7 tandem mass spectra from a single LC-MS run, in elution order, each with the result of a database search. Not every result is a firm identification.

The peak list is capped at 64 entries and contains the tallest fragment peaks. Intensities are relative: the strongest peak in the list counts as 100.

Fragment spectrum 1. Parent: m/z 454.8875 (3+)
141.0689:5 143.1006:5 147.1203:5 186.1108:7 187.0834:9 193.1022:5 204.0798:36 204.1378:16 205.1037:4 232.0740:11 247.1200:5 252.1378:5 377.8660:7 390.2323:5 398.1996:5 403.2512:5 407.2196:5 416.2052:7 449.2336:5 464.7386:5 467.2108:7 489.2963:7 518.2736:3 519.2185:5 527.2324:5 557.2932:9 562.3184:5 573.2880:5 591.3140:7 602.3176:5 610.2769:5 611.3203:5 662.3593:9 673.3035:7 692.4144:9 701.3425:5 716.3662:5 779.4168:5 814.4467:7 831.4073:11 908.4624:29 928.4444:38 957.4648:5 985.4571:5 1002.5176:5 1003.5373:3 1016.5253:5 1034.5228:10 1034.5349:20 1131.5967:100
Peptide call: C(cam)APGYIREPDGK
Est. probability: 0.90
Protein's organism: Mus musculus | Order taken from the database: C1-A2, G4-Y5, I6-D10, G11-K12
Fragment ions: 204.1378 [y(2)+], 814.4467 [y(7)+], 1034.5228 [y(9)+], 1131.5967 [y(10)+], 377.8660 [y(10)+++], 232.0740 [b(2)+], 398.1996 [y(4)-H2O+], 1016.5253 [y(9)-H2O+], 557.2932 [y(10)-H2O++], 204.0798 [a(2)+]

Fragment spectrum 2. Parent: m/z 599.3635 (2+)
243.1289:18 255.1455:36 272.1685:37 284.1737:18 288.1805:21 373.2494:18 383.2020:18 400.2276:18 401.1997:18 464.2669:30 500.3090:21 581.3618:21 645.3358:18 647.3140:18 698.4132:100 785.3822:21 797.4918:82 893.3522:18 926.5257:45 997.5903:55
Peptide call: VTSLVVDIVPR
Est. probability: 0.90
Protein's organism: Mus musculus | Order taken from the database: V1-T2, S3-L4, V6-V9, P10-R11
Fragment ions: 272.1685 [y(2)+], 698.4132 [y(6)+], 797.4918 [y(7)+], 997.5903 [y(9)+], 500.3090 [b(5)+], 255.1455 [y(2)-NH3+], 581.3618 [b(6)-H2O+]

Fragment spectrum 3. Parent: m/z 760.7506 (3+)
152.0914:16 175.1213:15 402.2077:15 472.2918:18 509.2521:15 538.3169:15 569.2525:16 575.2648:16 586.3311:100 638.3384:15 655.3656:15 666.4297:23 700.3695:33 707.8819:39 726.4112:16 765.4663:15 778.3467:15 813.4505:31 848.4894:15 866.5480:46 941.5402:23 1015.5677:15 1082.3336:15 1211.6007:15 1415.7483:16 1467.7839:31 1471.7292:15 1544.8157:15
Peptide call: KPVVLEVTPGGFDQINPVTNR
Est. probability: 0.90
Protein's organism: Mus musculus | Order taken from the database: K1-E6, V7-T8, P9-Q14, P17-N20
Fragment ions: 175.1213 [y(1)+], 586.3311 [y(5)+], 700.3695 [y(6)+], 813.4505 [y(7)+], 666.4297 [b(6)+], 866.5480 [b(8)+], 1467.7839 [b(14)+]

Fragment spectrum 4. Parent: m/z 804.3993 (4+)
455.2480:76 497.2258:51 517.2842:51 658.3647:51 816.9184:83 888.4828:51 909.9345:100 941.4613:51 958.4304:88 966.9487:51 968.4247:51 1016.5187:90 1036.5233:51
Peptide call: AGLENEDVIIEVNGENVQEEPYDRVVER
Est. probability: 0.60
Fragment ions: 517.2842 [y(8)++], 816.9184 [y(13)++], 909.9345 [y(15)++], 966.9487 [y(16)++], 941.4613 [b(9)+], 1016.5187 [y(8)-NH3+], 958.4304 [y(16)-NH3++], 1036.5233 [b(10)-H2O+]

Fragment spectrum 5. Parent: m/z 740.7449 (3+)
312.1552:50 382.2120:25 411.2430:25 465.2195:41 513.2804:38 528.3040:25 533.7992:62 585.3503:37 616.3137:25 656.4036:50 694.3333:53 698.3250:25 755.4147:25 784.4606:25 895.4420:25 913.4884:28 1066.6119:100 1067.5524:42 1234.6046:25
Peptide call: LSELALGAASLQPGQQAPDILK
Est. probability: 0.90
Protein's organism: Mus musculus | Order taken from the database: L1-A8, A9-S10, L11-Q12, P13-Q15, P18-K22
Fragment ions: 585.3503 [y(5)+], 656.4036 [y(6)+], 784.4606 [y(7)+], 533.7992 [y(10)++], 755.4147 [b(8)+], 913.4884 [b(10)+], 312.1552 [b(3)-H2O+]

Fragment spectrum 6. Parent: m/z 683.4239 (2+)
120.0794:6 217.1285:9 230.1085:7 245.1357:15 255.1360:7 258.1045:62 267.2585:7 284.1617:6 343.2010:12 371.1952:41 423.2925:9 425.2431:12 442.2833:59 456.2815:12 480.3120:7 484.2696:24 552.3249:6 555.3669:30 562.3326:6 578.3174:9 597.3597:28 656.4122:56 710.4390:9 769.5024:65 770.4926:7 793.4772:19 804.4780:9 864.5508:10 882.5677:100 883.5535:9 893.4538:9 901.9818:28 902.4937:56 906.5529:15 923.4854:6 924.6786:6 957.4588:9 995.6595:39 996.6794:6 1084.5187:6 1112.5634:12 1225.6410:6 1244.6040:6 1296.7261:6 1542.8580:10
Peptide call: DAALIILTLPIGR
Est. probability: 0.99
Protein's organism: Mus musculus | Order taken from the database: D1-A3, P10-R13
Fragment ions: 442.2833 [y(4)+], 555.3669 [y(5)+], 656.4122 [y(6)+], 769.5024 [y(7)+], 882.5677 [y(8)+], 995.6595 [y(9)+], 258.1045 [b(3)+], 371.1952 [b(4)+], 484.2696 [b(5)+], 597.3597 [b(6)+], 710.4390 [b(7)+], 425.2431 [y(4)-NH3+], 864.5508 [y(8)-H2O+], 793.4772 [b(8)-H2O+], 906.5529 [b(9)-H2O+], 456.2815 [a(5)+]

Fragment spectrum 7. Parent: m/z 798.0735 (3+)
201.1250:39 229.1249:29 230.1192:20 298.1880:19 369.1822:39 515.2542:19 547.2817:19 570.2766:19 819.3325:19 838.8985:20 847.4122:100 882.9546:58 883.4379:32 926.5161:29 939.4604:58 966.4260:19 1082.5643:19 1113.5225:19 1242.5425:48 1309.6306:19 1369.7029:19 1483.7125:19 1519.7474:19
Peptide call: DLGTQLAPIIQEFFHSEQYR
Est. probability: 0.90
Protein's organism: Mus musculus | Order taken from the database: D1-L2, G3-Q5, P8-I9, I10-Q11, F14-R20
Fragment ions: 966.4260 [y(7)+], 1113.5225 [y(8)+], 1242.5425 [y(9)+], 1483.7125 [y(11)+], 847.4122 [y(13)++], 882.9546 [y(14)++], 1082.5643 [y(18)++], 229.1249 [b(2)+], 515.2542 [b(5)+], 838.8985 [y(13)-NH3++], 369.1822 [b(4)-H2O+], 201.1250 [a(2)+]

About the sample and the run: Species: Mus musculus. The sample: material: kidney. The peptides come from proteins digested with trypsin. MS/MS acquired on TripleTOF 5600.